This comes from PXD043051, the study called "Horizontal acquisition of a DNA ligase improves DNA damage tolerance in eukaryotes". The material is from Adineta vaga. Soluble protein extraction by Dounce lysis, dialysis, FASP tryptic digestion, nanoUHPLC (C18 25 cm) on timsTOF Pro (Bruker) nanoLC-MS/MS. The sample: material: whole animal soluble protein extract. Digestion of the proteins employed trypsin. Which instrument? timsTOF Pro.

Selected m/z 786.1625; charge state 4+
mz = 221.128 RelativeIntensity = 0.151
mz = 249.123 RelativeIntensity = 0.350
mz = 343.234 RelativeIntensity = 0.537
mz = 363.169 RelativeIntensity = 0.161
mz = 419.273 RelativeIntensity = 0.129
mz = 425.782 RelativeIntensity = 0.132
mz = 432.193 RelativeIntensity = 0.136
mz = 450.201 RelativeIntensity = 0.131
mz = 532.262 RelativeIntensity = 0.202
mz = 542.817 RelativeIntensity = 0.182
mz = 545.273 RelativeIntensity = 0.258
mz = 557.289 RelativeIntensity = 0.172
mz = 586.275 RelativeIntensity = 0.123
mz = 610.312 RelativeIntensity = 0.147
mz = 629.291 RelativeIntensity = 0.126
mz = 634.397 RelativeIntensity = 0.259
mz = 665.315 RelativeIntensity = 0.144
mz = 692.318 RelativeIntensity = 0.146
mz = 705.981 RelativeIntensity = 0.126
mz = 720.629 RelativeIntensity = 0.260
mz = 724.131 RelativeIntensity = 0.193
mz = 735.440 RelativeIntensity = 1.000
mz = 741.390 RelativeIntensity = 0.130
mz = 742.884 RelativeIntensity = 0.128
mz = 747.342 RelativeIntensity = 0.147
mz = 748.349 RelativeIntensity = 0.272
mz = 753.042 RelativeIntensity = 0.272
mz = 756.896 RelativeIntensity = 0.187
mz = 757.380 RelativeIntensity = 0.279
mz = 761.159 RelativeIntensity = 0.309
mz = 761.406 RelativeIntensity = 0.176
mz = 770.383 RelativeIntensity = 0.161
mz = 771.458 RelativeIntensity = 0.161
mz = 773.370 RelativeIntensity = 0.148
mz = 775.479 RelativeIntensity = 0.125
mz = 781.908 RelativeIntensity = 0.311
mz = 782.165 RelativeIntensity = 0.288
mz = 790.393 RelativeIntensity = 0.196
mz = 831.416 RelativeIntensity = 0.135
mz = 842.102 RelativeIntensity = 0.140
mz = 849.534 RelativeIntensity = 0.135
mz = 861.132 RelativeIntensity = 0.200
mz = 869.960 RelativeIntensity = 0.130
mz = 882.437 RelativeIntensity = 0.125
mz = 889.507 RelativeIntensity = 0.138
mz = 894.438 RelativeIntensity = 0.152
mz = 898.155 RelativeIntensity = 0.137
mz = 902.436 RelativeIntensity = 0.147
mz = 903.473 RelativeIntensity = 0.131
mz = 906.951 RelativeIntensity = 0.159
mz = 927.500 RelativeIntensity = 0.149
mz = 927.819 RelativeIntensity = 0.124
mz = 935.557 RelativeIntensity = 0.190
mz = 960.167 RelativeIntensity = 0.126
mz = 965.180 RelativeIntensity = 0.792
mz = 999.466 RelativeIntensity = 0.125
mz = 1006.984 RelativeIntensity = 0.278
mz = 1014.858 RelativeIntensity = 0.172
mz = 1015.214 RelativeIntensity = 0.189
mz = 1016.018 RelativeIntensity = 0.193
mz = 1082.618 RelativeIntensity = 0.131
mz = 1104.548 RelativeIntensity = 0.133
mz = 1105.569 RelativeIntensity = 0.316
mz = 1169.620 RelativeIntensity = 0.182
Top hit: TFNSVE[Methyl]IKPE[Methyl]MVGHYLGEFSITYKPVK
Estimated probability: 20%
Other possibilities: TFNSVE[Methyl]IK[Methyl]PEMVGHYLGEFSITYKPVK (5%)
The fragments leave the site open.
Observed mass: 3140.621 Da
Labelled peaks, taking the likeliest candidate: 735.440 -> y6, 965.180 -> y25^3+, 343.234 -> y3, 249.123 -> b2, 781.908 -> parent-NH3^4+, 782.165 -> parent-NH3^4+ isotope, 634.397 -> y5, 790.393 -> b14-H2O^2+, 724.131 -> y25^4+, 935.557 -> y8, 363.169 -> b3, 221.128 -> a2, 692.318 -> b6, 898.155 -> y23^3+, 432.193 -> b4-H2O, 450.201 -> b4, 1082.618 -> y9, 869.960 -> y15^2+